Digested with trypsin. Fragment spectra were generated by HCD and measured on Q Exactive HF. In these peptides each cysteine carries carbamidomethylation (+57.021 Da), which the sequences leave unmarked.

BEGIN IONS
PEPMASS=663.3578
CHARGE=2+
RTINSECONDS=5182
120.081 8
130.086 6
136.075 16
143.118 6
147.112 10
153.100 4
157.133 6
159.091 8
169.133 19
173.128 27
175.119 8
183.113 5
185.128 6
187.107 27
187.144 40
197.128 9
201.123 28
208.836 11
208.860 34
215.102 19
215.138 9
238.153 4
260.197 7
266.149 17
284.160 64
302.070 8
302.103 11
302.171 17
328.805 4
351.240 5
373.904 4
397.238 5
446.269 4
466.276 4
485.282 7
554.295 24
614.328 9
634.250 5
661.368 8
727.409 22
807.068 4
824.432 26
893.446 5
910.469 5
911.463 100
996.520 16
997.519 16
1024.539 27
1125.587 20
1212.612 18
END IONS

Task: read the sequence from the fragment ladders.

The precursor is at m/z 663.3578, its charge is 2+, and its neutral mass is 1324.701 Da.

y ions, from the C-terminus, starting at water plus a proton (19.018):
y1 147.112: +128.094 = K
y2 260.197: +113.085 = L/I
y3 446.269: +186.072 = W
y5 661.368: +215.099 = a gap consistent with N + T, or Q + S
y6 824.432: +163.064 = Y
y7 911.463: +87.031 = S
y8 1024.539: +113.076 = L/I
y9 1125.587: +101.048 = T
y10 1212.612: +87.025 = S
Taking the last y ion from MH+ leaves 113.10 = L/I

b ions: N-terminus first, starting mass one proton (1.007):
b2 201.123: +200.116 = a gap consistent with L/I + S, or T + V
b3 302.171: +101.048 = T

Result: LSTLSY<215.099>WLK, incomplete where a mass is shown. Mass does not tell L from I, so L stands for either.

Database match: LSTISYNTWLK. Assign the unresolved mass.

The gap of 215.099 is NT, calculated 215.091.
Total: 1324.703 Da calculated, 1324.701 Da from the precursor.

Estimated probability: 0.99
Assignments:
147.11 → y(1)+
260.20 → y(2)+
446.27 → y(3)+
661.37 → y(5)+
824.43 → y(6)+
911.46 → y(7)+
1024.54 → y(8)+
1125.59 → y(9)+
1212.61 → y(10)+
201.12 → b(2)+
302.17 → b(3)+
130.09 → y(1)-NH3+
893.45 → y(7)-H2O+
554.30 → y(9)-H2O++
183.11 → b(2)-H2O+
284.16 → b(3)-H2O+
397.24 → b(4)-H2O+
173.13 → a(2)+
187.14 → internal TI-CO
197.13 → internal TI-H2O
215.14 → internal TI
136.08 → immonium Y
159.09 → immonium W